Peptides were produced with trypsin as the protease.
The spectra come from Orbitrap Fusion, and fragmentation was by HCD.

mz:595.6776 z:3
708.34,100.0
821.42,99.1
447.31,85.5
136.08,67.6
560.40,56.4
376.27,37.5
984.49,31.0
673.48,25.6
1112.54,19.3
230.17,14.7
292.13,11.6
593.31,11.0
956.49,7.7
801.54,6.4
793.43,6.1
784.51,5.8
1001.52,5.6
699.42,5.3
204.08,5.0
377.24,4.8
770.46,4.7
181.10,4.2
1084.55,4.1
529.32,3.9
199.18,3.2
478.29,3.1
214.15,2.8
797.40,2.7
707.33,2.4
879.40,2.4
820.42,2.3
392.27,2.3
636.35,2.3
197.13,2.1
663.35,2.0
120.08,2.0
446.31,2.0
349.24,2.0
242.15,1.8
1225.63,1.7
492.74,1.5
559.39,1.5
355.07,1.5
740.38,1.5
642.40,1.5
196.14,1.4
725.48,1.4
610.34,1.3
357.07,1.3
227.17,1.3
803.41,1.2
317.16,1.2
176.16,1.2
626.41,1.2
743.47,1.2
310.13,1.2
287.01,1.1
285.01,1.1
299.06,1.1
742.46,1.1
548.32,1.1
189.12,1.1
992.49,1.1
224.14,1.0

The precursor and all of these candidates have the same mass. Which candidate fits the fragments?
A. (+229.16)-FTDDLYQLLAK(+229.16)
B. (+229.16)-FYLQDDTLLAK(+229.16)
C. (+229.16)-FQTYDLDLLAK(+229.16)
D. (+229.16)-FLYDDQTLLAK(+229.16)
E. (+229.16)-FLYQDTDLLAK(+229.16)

(A)
Matched b and y ions stand at 13 for A, 7 for B, 7 for C, 7 for D and 7 for E.

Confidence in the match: 99%
Fragment matches: imm(F) 120.08; imm(Y) 136.08; internal LL-CO 199.18; internal QL-CO 214.15; internal LL 227.17; intact tag 230.17; internal QL 242.15; internal YQ 292.13; a1 349.24; y1 376.27; b1 377.24; y2 447.31; b2 478.29; y3 560.40; b3 593.31; y4 673.48; b4 708.34; y5-NH3 784.51; a5 793.43; y5 801.54; b5-H2O 803.41; b5 821.42; a6 956.49; b6 984.49; a7 1084.55; b7 1112.54; b8 1225.63